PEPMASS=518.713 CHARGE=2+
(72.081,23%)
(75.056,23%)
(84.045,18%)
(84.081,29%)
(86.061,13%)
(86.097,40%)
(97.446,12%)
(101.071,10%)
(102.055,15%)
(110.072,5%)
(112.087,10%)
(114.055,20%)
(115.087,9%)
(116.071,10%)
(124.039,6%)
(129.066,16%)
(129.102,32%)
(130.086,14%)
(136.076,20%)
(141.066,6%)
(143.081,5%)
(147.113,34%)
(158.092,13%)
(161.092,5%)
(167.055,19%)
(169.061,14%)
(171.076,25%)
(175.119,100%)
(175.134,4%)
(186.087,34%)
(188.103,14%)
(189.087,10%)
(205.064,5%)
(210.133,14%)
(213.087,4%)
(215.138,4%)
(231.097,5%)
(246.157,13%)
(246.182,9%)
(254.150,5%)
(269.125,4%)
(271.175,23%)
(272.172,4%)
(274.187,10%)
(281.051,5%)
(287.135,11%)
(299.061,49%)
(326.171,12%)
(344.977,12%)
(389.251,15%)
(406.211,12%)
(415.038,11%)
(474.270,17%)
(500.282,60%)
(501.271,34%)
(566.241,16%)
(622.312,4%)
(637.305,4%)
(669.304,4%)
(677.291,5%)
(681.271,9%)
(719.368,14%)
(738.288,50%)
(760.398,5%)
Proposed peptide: (+42.01)-AGQGDC(+57.02)C(+57.02)VK - near certain
Modified residues: acetylation on the N-terminus, carbamidomethylation on C6 and carbamidomethylation on C7; Chemical formula: C39H65N13O16S2; Theoretical neutral mass: 1035.4114 Da; Bonds covered: 8 of 8; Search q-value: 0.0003; Measured neutral mass: 1035.411 Da
Peak labels: y(1) at 147.113, y(2) at 246.182, y(3) at 406.211, y(4) at 566.241, y(5) at 681.271, y(6) at 738.288, b(1) at 114.055, b(2) at 171.076, y(1)-H2O at 129.102, y(1)-NH3 at 130.086, a(1) at 86.061, a(2) at 143.081, immonium V at 72.081, immonium Q-NH3 at 84.045, immonium K-NH3 at 84.081, immonium Q at 101.071

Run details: Taxon: Mus musculus. Sample details: material: whole brain lysate immunoprecipitate; treatment: control IgG IP; extract: gel plug in-gel tryptic digest. Protease for the digest: trypsin. Mass spectrometer Q Exactive Plus, fragmentation HCD.